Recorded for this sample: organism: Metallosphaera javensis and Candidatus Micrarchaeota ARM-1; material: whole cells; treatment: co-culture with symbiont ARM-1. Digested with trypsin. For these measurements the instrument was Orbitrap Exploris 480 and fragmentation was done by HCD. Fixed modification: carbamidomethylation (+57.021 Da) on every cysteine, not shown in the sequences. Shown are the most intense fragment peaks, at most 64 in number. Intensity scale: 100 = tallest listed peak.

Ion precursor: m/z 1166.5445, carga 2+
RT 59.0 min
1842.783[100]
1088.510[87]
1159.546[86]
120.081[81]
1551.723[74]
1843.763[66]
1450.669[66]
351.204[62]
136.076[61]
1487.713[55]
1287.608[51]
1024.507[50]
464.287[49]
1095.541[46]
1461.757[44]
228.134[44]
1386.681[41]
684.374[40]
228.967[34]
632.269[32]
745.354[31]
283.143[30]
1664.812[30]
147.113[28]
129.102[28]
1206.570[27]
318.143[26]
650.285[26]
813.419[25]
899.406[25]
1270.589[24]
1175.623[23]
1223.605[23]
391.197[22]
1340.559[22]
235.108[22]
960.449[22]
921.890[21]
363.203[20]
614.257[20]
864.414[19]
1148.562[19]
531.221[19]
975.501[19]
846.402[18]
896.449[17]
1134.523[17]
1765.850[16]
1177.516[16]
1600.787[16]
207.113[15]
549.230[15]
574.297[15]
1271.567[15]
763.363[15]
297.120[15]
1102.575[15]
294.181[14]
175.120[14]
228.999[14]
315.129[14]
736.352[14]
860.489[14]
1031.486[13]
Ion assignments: 120.081 (F immonium); 129.102 (y1-H2O); 136.076 (Y immonium); 147.113 (y1); 207.113 (SF-CO internal); 235.108 (SF internal); 294.181 (y2); 318.143 (b3-H2O); 351.204 (y3); 464.287 (y4); 549.230 (b6-H2O); 650.285 (b7-H2O); 684.374 (y6); 763.363 (b8-H2O); 813.419 (y7); 864.414 (b9-H2O); 896.449 (y8-CH4SO); 960.449 (y8); 1024.507 (y10-CH4SO); 1031.486 (y9); 1088.510 (y10); 1159.546 (y11); 1223.605 (y12-CH4SO); 1270.589 (y12-NH3); 1287.608 (y12); 1450.669 (y13); 1487.713 (y14-CH4SO); 1551.723 (y14); 1664.812 (y15); 1765.850 (y16)
Ranked matches:
1) TSFSGSTLTYQAGAM(+15.99)EGYIGFK, probability 99%
PTMs: oxidation on M15; Matched intensity: 56%; Cleavages seen: 15 of 21; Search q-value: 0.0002; Stretches of unproven order: T1-S6, G17-Y18
Likely interfering peptide: GVAYVPGNSFYYDYSGANTMR [z=2] - 175.120 (y1); 228.134 (b3); 391.197 (b4); 899.406 (y8); 1340.559 (y11); 1842.783 (y16)